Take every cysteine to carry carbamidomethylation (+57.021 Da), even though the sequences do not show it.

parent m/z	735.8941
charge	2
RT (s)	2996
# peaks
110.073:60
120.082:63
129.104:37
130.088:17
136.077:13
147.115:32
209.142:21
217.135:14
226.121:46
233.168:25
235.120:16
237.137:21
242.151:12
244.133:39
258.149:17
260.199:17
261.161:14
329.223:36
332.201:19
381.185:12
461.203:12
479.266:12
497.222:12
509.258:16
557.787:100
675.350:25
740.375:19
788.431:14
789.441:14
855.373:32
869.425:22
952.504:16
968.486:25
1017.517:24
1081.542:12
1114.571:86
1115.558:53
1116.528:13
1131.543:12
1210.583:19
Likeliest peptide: VSGLPPSGSWQDLK
ID confidence: fairly confident, 90%
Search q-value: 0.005
Precursor neutral mass: 1469.774 Da
Termini: one end was not made by the enzyme
Order taken from the database: V1-G3, P6-W10, Q11-D12
Fragment ions:
y1-H2O+: 129.10
y1-NH3+: 130.09
y1+: 147.12
b3-H2O+: 226.12
b3+: 244.13
int. SGL: 258.15
y2+: 260.20
y9++: 509.26
y10++: 557.79
b10+: 968.49
y9+: 1017.52
y10+: 1114.57

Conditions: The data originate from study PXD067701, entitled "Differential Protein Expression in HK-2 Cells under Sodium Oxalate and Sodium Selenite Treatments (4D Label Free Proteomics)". Sample: Homo sapiens. The sample: strain: HK-2; material: cells. The proteins underwent trypsin digestion. Acquisition: HCD on Q Exactive.